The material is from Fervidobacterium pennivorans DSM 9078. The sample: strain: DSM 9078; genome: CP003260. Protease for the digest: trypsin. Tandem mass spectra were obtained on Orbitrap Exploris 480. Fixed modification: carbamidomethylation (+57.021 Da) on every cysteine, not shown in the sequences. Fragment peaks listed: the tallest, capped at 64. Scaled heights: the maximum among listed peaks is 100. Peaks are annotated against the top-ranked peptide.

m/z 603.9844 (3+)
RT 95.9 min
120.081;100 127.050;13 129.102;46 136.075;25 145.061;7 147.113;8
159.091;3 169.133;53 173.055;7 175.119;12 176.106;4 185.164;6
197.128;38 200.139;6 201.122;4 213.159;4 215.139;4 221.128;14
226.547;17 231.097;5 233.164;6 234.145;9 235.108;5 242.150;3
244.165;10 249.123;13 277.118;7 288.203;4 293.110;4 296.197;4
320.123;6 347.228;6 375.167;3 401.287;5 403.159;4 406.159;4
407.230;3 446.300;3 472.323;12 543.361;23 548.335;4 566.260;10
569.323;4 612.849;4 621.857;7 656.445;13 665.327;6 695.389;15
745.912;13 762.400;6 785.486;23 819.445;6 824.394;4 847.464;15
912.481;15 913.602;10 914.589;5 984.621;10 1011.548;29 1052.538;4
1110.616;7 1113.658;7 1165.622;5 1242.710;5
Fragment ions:
ion	m/z
immonium F	120.081
y5+	543.361
y7+	785.486
y12++	695.389
y6+	656.445
y13++	745.912
y4+	472.323
y1+	175.119
y9+	984.621
y10+	1113.658
y11++	621.857
b2+	173.055
a2+	145.061
y14++	819.445
b3+	320.123
y3+	401.287
y11+	1242.710
y2+	288.203
int(FEE)	406.159
b4-H2O+	403.159
y11-H2O++	612.849
ID: GN(deam)FTFEEAKELAAILR 0.98
Modifications: deamidation on N2 | Chemical formula: C82H128N20O26 | Calculated monoisotopic mass: 1808.9309 Da | Error: +0.3 ppm | Share of listed intensity explained: 39% | Bonds covered: 13 of 15 | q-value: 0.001 | Organism: Fervidobacterium pennivorans | Order not shown by the fragments: G1-N2, A8-K9